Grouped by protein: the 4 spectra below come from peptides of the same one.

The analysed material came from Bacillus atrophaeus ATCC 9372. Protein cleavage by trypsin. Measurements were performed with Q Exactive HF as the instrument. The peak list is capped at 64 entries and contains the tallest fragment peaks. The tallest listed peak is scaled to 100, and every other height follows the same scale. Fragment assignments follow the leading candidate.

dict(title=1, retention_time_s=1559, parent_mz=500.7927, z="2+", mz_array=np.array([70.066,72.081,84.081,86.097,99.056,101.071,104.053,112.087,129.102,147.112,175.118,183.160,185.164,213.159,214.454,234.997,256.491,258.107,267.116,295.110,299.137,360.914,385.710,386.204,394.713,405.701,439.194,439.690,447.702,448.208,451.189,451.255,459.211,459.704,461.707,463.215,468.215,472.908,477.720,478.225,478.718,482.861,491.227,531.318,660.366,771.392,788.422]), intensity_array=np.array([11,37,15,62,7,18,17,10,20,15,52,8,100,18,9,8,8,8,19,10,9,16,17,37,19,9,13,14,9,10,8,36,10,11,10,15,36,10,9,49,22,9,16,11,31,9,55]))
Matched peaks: 185.164 (a2), 86.097 (immonium L/I), 788.422 (y6), 175.118 (y1), 386.204 (y6-17(2+)), 72.081 (immonium V), 451.255 (y7(2+)), 660.366 (y5), 394.713 (y6(2+)), 213.159 (b2), 101.071 (immonium Q), 385.710 (y6-18(2+)), 84.081 (immonium K-17), 531.318 (y4), 112.087 (immonium R-17), 771.392 (y6-17), 258.107 (QE internal)
Top candidate: VIQELKDR (99%)

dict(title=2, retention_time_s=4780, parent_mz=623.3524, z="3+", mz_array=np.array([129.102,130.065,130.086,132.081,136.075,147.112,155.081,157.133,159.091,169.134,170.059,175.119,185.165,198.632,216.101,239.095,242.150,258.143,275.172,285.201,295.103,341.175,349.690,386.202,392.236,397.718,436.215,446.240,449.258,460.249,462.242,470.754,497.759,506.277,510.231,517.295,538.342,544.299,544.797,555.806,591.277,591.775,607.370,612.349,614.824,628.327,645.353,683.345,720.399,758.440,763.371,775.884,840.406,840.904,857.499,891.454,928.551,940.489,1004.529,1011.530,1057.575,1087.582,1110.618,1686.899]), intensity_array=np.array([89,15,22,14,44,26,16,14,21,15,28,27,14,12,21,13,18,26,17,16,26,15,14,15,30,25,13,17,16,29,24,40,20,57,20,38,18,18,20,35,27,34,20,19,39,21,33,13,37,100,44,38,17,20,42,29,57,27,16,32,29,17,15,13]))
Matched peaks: 758.440 (y6), 129.102 (y1-18), 506.277 (b9(2+)), 928.551 (y8), 857.499 (y7), 470.754 (b8(2+)), 517.295 (y4), 555.806 (b10(2+)), 645.353 (y5), 1011.530 (b9), 1057.575 (y9), 940.489 (b8), 147.112 (y1), 258.143 (y2-17), 397.718 (b7-17(2+)), 462.242 (b8-17(2+)), 130.086 (y1-17), 628.327 (y5-17), 497.759 (b9-17(2+)), 612.349 (b11(2+)), 538.342 (b5), 242.150 (LQ internal), 275.172 (y2), 155.081 (PG internal), 285.201 (b2), 386.202 (y3-18), 341.175 (b6-17(2+)), 1110.618 (b10), 349.690 (b6(2+))
Top candidate: KRPGVC(+57.02)LEAVLQLEQK (99%)

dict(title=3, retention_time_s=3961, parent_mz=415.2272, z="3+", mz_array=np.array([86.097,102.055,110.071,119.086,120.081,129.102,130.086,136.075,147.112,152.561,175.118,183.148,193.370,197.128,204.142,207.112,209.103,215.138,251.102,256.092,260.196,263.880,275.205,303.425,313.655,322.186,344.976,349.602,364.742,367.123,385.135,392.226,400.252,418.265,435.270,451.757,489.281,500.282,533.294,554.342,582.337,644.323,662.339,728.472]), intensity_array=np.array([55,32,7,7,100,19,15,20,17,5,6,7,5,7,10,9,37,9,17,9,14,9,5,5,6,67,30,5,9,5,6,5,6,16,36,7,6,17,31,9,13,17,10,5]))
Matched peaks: 120.081 (immonium F), 322.186 (b3), 86.097 (immonium L/I), 209.103 (b2), 435.270 (b4), 102.055 (immonium E), 533.294 (y5), 129.102 (y1-18), 147.112 (y1), 644.323 (y6-18), 418.265 (y4), 130.086 (y1-17), 260.196 (y2), 582.337 (b5), 662.339 (y6), 554.342 (a5), 215.138 (TI internal), 197.128 (TI-18 internal), 110.071 (immonium H), 400.252 (y4-18)
Top candidate: AHILFEDGTIK (99%)

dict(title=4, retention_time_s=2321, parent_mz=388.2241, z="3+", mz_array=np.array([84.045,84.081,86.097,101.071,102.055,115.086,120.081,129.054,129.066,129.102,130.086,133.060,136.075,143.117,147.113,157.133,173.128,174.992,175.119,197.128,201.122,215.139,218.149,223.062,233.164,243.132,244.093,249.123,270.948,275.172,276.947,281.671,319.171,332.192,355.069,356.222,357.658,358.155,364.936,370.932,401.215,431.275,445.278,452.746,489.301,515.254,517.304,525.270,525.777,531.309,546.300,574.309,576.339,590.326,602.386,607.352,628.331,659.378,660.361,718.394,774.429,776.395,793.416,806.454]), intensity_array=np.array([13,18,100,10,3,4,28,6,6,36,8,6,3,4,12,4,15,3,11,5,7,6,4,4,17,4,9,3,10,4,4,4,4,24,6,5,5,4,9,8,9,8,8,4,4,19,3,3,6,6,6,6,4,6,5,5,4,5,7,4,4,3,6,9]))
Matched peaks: 86.097 (immonium L/I), 129.102 (y1-18), 332.192 (y4), 84.081 (immonium K-17), 84.045 (immonium Q-17), 147.113 (y1), 101.071 (a2), 445.278 (y5), 130.086 (y1-17), 201.122 (y2-17), 129.066 (b2), 793.416 (y8), 590.326 (b6), 218.149 (y2), 718.394 (b7), 452.746 (y9-17(2+)), 275.172 (y3), 776.395 (y8-17), 136.075 (immonium Y)
Top candidate: AGLKGYQIGGAK (99%)

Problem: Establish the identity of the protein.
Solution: UDP-N-acetylenolpyruvoylglucosamine reductase (murB, A0ABM5LWC3).

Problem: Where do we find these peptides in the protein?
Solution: VIQELKDR (4-11), AHILFEDGTIK (152-162), KRPGVCLEAVLQLEQK (181-196), AGLKGYQIGGAK (242-253).

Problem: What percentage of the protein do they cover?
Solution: The covered part amounts to 47 of 303 residues (16%).